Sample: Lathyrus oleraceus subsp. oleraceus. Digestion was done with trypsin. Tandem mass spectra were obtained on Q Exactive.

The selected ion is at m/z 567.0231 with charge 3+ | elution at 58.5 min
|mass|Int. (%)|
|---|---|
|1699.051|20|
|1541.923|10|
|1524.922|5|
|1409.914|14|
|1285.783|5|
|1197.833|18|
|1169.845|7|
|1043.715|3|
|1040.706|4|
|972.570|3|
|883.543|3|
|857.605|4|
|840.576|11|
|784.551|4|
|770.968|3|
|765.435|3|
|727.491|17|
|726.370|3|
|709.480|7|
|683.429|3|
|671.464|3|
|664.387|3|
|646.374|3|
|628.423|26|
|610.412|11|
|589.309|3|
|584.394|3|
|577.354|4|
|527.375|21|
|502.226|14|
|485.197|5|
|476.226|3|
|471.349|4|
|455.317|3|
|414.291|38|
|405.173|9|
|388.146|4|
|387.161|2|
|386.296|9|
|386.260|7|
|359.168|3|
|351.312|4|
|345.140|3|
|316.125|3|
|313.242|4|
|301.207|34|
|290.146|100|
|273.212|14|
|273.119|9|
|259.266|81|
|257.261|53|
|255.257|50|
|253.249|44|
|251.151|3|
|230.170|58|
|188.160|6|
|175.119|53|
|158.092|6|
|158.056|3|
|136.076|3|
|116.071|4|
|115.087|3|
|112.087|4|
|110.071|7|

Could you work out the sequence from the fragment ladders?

The precursor m/z of 567.0231 at charge 3+ translates to a neutral mass of 1698.047 Da.

y series, reading in from the C-terminus, initial value water plus a proton (19.018):
y1 175.119: +156.101 = R
y2 290.146: +115.027 = D
y3 405.173: +115.027 = D
y4 502.226: +97.053 = P
y6 972.570: +470.344 = perhaps K(+229.16) + L/I (order unknown)
Last y ion to MH+: 726.48 = residues not identified by this step

b series, N-terminal residue first, counted from a proton (1.007):
b1 301.207: +300.200 = A with the terminal +229.16
b2 414.291: +113.084 = L/I
b3 527.375: +113.084 = L/I
b4 628.423: +101.048 = T
b5 727.491: +99.068 = V
b6 840.576: +113.085 = L/I
b7 1197.833: +357.257 = K(+229.16)
b9 1409.914: +212.081 = perhaps D + P (order unknown)
Final b -> MH+ less water: 271.13 = perhaps D + R (order unknown)

The matching sequence is [+229.1629]-AILTVLK[+229.1629]PDDR, which has a calculated mass of 1698.045 Da. These steps cannot tell L from I.

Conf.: 99%
Peaks accounted for: 290.146 [y2+], 230.170 [cleaved tag], 175.119 [y1+], 414.291 [b2+], 301.207 [b1+], 628.423 [b4+], 527.375 [b3+], 1699.051 [p+], 1197.833 [b7+], 727.491 [b5+], 273.212 [a1+], 1409.914 [b9+], 502.226 [y4+], 840.576 [b6+], 610.412 [b4-H2O+], 386.296 [a2+], 405.173 [y3+], 273.119 [y2-NH3+], 1169.845 [a7+], 709.480 [b5-H2O+], 158.092 [y1-NH3+], 485.197 [y4-NH3+], 112.087 [imm R-NH3], 388.146 [y3-NH3+], 471.349 [int(LK[+229.1629])], 455.317 [int(K[+229.1629]P)], 671.464 [int(TVLK[+229.1629])], 972.570 [y6+], 683.429 [int(LK[+229.1629]PD)], 387.161 [y3-H2O+]